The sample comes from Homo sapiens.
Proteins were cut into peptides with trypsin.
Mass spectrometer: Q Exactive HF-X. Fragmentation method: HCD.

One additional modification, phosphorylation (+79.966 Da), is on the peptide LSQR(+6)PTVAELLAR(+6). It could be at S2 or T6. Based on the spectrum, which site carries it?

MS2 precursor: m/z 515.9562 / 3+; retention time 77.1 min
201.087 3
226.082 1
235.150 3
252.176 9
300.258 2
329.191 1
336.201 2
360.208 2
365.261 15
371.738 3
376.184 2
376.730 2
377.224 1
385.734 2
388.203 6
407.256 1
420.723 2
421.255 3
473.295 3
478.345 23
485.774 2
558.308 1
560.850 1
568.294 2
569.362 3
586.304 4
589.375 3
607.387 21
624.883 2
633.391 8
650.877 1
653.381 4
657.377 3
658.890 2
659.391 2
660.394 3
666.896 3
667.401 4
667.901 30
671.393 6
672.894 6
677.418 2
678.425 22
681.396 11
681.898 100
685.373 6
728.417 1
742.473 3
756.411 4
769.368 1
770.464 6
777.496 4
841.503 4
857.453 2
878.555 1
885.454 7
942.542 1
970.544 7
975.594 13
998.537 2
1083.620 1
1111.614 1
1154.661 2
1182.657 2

Modified at S2: LS(ph)QR(+6)PTVAELLAR(+6). Ion(s) y10^2 at 569.362, y11^2 at 633.391 and y9 at 975.594: match for S2, no match for T6.

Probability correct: 0.99
Peak assignments: 667.901 = y12-98^2, 478.345 = y4, 678.425 = y6, 607.387 = y5, 365.261 = y3, 975.594 = y9, 252.176 = y2, 633.391 = y11^2, 970.544 = b9-98, 671.393 = b6-98, 770.464 = b7-98, 841.503 = b8-98, 777.496 = y7, 473.295 = b4-98, 235.150 = y2-17, 421.255 = b8-98^2, 201.087 = internal-AE, 569.362 = y10^2, 589.375 = y5-18, 336.201 = b6-98^2, 385.734 = b7-98^2, 376.184 = b6-18^2, 485.774 = b9-98^2, 624.883 = y11-17^2, 560.850 = y10-17^2, 1083.620 = b10-98, 769.368 = b6